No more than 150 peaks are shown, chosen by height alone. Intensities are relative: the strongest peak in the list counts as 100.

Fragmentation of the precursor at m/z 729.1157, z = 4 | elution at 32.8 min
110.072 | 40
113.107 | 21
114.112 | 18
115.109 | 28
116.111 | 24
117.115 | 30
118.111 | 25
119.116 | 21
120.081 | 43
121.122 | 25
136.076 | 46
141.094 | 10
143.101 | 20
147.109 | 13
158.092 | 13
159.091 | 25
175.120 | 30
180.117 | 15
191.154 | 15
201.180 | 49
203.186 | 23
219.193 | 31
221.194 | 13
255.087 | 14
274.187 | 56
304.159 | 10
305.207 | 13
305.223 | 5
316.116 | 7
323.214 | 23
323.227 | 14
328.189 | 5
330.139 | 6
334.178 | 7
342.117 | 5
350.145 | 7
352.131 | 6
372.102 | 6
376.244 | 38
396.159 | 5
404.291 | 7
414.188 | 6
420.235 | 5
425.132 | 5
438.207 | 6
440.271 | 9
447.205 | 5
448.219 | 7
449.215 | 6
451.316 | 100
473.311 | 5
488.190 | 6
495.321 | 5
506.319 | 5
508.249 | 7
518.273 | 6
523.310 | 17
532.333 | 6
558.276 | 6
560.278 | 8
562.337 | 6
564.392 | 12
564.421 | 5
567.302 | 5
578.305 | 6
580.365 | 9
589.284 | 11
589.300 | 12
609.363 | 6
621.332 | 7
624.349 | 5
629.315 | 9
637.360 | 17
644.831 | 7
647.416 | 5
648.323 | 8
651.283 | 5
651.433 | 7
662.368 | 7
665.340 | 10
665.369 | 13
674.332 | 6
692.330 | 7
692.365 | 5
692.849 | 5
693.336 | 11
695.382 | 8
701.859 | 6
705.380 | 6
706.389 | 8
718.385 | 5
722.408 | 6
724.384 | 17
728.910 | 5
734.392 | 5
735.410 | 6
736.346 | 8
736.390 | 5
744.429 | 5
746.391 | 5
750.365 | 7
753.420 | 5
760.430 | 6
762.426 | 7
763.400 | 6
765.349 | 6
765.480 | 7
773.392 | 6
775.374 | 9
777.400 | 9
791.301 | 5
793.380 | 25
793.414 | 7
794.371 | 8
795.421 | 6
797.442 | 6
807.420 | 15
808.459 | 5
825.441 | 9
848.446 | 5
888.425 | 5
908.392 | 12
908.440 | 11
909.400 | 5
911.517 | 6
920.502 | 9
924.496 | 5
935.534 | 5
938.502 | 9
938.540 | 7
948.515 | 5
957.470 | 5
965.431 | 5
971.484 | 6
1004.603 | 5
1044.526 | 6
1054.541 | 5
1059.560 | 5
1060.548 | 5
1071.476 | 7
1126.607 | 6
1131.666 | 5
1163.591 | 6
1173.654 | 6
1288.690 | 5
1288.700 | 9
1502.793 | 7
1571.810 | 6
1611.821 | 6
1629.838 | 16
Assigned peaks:
- 110.07: Imm-H
- 113.11: tag reporter
- 114.11: tag reporter
- 115.11: tag reporter
- 116.11: tag reporter
- 117.12: tag reporter
- 118.11: tag reporter
- 119.12: tag reporter
- 121.12: tag reporter
- 136.08: Imm-Y
- 158.09: y1-NH3
- 175.12: y1
- 274.19: y2
- 376.24: b1
- 495.32: a2
- 523.31: b2
- 589.30: y5
- 609.36: a3
- 637.36: b3
- 692.33: int(PEHTIN)
- 692.85: b10-H2O++
- 701.86: b10++
- 706.39: b4-H2O
- 724.38: b4
- 775.37: y7-H2O
- 793.38: y7
- 797.44: a5
- 807.42: b5-H2O
- 825.44: b5
- 908.39: y8
- 909.40: y8 iso1
- 920.50: b6-H2O
- 938.54: b6
- 1071.48: y9
- 1611.82: b12-H2O
- 1629.84: b12
Best hit: (itraq8)-AFNSTLPEHTINVNYDGFAEDVR (prob. 0.99)
Modifications: an iTRAQ 8-plex tag on the N-terminus | Elemental formula: C122[13C]7H193N34[15N]O42 | Explained intensity: 38% | Bond coverage: 14 of 22 | Observed mass: 2912.434 Da | Order taken from the database: P7-T10, I11-N12, V13-N14, G17-F18, A19-D21

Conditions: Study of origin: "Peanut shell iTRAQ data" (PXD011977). Organism(s): Arachis hypogaea. The sample: run type: fraction series; material: shell; extract: high-pH reversed-phase peptide fraction; itraq channels: mixed treatment conditions. Protein digestion was performed with trypsin. The instrument in this experiment was TripleTOF 5600.